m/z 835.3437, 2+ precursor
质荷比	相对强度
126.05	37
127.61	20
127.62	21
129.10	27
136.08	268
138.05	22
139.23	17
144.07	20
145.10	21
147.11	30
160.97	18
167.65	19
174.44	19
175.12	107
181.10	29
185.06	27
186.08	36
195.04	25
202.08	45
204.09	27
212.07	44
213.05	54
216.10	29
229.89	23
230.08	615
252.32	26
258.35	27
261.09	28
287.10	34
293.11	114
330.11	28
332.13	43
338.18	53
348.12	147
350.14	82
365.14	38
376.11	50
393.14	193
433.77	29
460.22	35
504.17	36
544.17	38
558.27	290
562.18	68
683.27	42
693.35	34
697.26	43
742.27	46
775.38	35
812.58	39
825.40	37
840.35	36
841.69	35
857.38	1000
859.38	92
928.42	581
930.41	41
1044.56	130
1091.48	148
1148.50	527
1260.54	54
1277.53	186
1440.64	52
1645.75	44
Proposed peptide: DNYEGYAPSDGYYR (confidence 99%)
Chemical formula: C74H96N18O27; Monoisotopic mass: 1668.6692 Da; Bond coverage: 9 of 13; Residues the ladder does not order: D1-N2, P8-D10, G11-Y12
Ion assignments: 136.08 [imm(Y)], 175.12 [y1], 202.08 [a2], 212.07 [b2-18], 213.05 [b2-17], 230.08 [b2], 293.11 [internal-YE], 332.13 [internal-YEG-18], 338.18 [y2], 350.14 [internal-YEG], 365.14 [a3], 376.11 [b3-17], 393.14 [b3], 504.17 [b4-18], 558.27 [y4], 562.18 [b5-17], 683.27 [internal-PSDGYY], 742.27 [b6], 840.35 [y7-17], 857.38 [y7], 928.42 [y8], 1091.48 [y9], 1148.50 [y10]

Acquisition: The sample was sourced from Mus musculus. Sample conditions: material: brain tryptic digest; dose: 100 ng peptide injected. Protein cleavage by trypsin. Instrument: Q Exactive, HCD.